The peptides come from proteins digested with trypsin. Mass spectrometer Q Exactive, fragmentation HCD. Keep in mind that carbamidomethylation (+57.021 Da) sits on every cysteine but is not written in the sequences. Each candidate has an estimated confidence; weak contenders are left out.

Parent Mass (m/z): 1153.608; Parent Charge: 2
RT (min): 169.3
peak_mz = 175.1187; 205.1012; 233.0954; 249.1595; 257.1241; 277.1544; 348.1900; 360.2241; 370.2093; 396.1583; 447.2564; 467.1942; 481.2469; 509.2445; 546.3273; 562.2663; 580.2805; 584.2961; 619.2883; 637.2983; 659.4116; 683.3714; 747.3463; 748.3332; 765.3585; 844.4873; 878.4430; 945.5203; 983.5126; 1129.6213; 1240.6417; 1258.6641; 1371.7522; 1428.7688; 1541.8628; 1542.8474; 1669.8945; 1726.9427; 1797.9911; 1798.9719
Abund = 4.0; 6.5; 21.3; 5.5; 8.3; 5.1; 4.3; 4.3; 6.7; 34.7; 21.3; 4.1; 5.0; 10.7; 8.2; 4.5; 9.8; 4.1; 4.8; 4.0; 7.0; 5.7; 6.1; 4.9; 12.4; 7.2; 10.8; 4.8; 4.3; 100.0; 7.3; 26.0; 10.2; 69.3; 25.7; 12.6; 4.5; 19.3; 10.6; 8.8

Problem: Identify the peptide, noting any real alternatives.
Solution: TMYIAGQIGLEPSTGQLVSGGVK
Chance of being right: 0.99

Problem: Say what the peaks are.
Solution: [(205.1012, "a2"), (233.0954, "b2"), (249.1595, "int. YI-CO"), (257.1241, "int. AGQ"), (277.1544, "int. YI"), (348.1900, "int. YIA"), (360.2241, "y4"), (370.2093, "int. IAGQ"), (396.1583, "b3"), (447.2564, "y5"), (481.2469, "a4"), (509.2445, "b4"), (546.3273, "y6"), (562.2663, "b5-H2O"), (580.2805, "b5"), (619.2883, "b6-H2O"), (637.2983, "b6"), (659.4116, "y7"), (747.3463, "b7-H2O"), (748.3332, "b7-NH3"), (765.3585, "b7"), (844.4873, "y9"), (878.4430, "b8"), (1129.6213, "y12"), (1240.6417, "y13-H2O"), (1258.6641, "y13"), (1371.7522, "y14"), (1428.7688, "y15"), (1541.8628, "y16"), (1669.8945, "y17"), (1726.9427, "y18"), (1797.9911, "y19")]

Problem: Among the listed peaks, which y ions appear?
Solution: y4, y5, y6, y7, y9, y12, y13, y14, y15, y16, y17, y18 and y19.

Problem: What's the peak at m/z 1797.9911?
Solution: The signal at m/z 1797.9911 corresponds to y19, namely the last 19 residues (AGQIGLEPSTGQLVSGGVK), charge 1+.

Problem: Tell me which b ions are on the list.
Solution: b2, b3, b4, b5, b6, b7 and b8.

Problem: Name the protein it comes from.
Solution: 2-iminobutanoate/2-iminopropanoate deaminase (RIDA, A0A674GFP9), residues 80 to 102.